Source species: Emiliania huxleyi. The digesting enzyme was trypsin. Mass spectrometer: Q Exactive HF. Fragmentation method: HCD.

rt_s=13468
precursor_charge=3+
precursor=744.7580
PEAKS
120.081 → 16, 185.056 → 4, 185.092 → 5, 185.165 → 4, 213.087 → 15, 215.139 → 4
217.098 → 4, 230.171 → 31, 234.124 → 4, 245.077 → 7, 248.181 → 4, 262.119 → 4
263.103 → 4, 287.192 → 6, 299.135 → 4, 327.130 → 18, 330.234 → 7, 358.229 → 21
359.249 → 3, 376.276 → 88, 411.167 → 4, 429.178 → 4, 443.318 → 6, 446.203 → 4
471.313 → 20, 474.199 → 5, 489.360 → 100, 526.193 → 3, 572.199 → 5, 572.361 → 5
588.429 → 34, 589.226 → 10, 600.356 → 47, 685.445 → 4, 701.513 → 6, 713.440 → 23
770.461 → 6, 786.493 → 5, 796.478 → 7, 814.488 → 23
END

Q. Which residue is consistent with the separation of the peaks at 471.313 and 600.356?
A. Subtraction gives 129.043, which matches the residue mass of glutamate (E) (129.043).

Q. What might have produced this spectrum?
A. (tmt)-GAIELTPDNFDELVLK(tmt) - near certain

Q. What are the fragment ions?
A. {"120.081": "imm. F", "185.092": "internal PD-CO", "213.087": "internal PD", "215.139": "internal LT", "230.171": "whole tag", "234.124": "internal NF-CO", "245.077": "internal DE", "262.119": "internal NF", "263.103": "internal FD", "287.192": "b1", "327.130": "internal PDN", "330.234": "a2", "358.229": "b2", "359.249": "y1-NH3", "376.276": "y1", "443.318": "a3", "471.313": "b3", "474.199": "internal PDNF", "489.360": "y2", "572.361": "a4", "588.429": "y3", "589.226": "internal PDNFD", "600.356": "b4", "685.445": "a5", "701.513": "y4", "713.440": "b5", "786.493": "a6", "796.478": "b6-H2O", "814.488": "b6"}

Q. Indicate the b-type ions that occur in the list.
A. b1, b2, b3, b4, b5 and b6.

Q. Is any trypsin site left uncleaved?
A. Missed sites: 0.